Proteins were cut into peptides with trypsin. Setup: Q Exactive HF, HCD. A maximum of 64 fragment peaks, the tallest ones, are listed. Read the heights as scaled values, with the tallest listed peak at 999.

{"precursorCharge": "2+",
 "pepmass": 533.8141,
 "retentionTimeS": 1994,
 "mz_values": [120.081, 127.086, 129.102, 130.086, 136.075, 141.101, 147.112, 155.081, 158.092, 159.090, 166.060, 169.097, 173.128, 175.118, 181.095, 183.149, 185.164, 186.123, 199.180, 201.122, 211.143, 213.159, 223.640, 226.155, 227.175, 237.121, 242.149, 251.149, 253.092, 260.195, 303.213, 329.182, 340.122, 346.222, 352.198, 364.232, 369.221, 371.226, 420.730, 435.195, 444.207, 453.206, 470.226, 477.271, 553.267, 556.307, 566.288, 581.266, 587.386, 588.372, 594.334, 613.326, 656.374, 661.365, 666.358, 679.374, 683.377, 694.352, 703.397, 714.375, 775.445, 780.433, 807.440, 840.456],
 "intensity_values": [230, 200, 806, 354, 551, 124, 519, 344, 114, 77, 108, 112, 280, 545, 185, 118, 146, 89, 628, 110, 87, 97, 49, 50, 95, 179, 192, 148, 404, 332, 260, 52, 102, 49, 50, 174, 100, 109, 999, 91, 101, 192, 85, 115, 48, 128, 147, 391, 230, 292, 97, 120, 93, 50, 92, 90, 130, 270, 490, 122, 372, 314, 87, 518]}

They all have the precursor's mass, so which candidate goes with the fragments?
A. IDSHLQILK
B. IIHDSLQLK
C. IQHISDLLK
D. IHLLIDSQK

Answer: B
Match counts for b and y ions: 7 for A, 13 for B, 6 for C and 6 for D.

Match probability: 99%
Ion assignments:
  420.730 y7²⁺
  129.102 y1-H2O
  199.180 a2
  147.112 y1
  840.456 y7
  703.397 y6
  130.086 y1-NH3
  260.195 y2
  588.372 y5
  453.206 int(IHDS)
  364.232 b3
  566.288 b5
  477.271 y8²⁺
  371.226 y3-NH3
  340.122 int(HDS)
  444.207 int(DSLQ)
  227.175 b2
  679.374 b6
  807.440 b7
  329.182 int(SLQ)
  352.198 y6²⁺
  661.365 b6-H2O
  346.222 b3-H2O